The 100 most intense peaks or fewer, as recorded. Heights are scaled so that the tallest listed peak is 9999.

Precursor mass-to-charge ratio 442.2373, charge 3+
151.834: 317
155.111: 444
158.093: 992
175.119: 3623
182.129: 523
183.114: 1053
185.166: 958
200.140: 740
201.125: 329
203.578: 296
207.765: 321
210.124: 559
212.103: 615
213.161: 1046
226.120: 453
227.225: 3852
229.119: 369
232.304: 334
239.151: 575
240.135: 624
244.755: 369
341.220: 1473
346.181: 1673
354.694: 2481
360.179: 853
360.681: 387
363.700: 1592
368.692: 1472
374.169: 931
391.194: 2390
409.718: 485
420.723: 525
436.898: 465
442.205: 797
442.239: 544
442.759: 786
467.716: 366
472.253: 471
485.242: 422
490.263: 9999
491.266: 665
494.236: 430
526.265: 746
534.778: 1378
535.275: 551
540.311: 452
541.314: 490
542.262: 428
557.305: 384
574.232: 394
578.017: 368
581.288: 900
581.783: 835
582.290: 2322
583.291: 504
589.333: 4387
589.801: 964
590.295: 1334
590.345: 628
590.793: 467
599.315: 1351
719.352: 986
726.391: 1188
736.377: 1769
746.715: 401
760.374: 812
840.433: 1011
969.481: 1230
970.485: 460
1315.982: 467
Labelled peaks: 175.119 y1 +R, 391.194 y3 +SE, 490.263 y4 +V, 589.333 y5 +V, 726.391 y6 +H, 363.700 y6^2, 840.433 y7 +N, 420.723 y7^2, 969.481 y8 +E, 485.242 y8^2, 534.778 y9^2 +V, 599.315 b5, 736.377 b6 +H, 368.692 b6^2, 158.093 y1-17, 374.169 y3-17, 472.253 y4-18, 354.694 y6-18^2, 526.265 y9-17^2, 589.801 y10-18^2, 590.295 y10-17^2, 239.151 b2-18, 240.135 b2-17, 582.290 b5-17, 719.352 b6-17, 360.179 b6-17^2, 442.239 parent^3, 201.125 int. VE-28, 229.119 int. VE, 360.681 b6-17^2+i, 491.266 y4+i, 535.275 y9^2+i, 583.291 b5-17+i, 590.793 y10-17^2+i, 970.485 y8+i
Possible peptides:
  KQVENHVVSER, 99%
Cleavages seen: 8 of 10
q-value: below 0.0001
From protein: Ankycorbin (rai14, F1R8J7)
Position in protein: 875-885
Observed mass: 1323.690 Da
Order not fixed by the main ion series: K1-Q2, S9-E10

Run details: The sample comes from Danio rerio. Protease used: trypsin. Fragmentation was done with HCD.